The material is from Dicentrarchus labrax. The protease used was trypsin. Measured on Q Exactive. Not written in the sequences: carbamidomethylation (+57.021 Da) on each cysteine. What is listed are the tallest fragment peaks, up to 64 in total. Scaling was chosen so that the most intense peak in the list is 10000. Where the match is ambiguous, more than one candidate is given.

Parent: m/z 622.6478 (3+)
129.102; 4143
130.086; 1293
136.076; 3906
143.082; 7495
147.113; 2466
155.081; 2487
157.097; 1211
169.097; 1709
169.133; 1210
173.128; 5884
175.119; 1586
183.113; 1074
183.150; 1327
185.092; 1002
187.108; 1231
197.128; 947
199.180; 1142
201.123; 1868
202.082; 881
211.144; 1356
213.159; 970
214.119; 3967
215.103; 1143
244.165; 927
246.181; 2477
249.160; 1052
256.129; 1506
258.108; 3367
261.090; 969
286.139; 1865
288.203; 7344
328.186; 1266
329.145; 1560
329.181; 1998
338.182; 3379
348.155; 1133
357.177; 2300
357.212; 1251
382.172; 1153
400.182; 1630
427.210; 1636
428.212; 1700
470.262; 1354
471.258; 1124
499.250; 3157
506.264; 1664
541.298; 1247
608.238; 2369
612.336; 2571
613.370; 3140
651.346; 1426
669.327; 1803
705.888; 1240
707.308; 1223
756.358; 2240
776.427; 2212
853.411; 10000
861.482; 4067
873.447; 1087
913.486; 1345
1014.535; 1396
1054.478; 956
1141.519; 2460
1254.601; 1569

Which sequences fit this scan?
AAAADVILSSNPSYMEVK (prob. 99%)

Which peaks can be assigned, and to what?
853.411 is y7 | 143.082 is b2 | 129.102 is y1-H2O | 214.119 is b3 | 136.076 is immonium Y | 258.108 is int(AAD) | 499.250 is b6 | 612.336 is b7 | 246.181 is y2 | 147.113 is y1 | 1141.519 is y10 | 608.238 is int(PSYME) | 357.177 is int(AADV) | 756.358 is y6 | 286.139 is int(ADV) | 669.327 is y5 | 506.264 is y4 | 427.210 is y7 2+ | 400.182 is b5 | 1254.601 is y11 | 329.145 is int(AAAD) | 130.086 is y1-NH3 | 328.186 is int(DVI) | 357.212 is y3-H2O | 707.308 is int(PSYMEV) | 382.172 is b5-H2O | 348.155 is int(PSY) | 471.258 is a6 | 1054.478 is y9

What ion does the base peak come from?
The m/z 853.411 peak is y7, meaning the last 7 residues (PSYMEVK), charge 1+.

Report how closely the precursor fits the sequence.
The theoretical m/z is 622.6486, which gives an error of -1.3 ppm.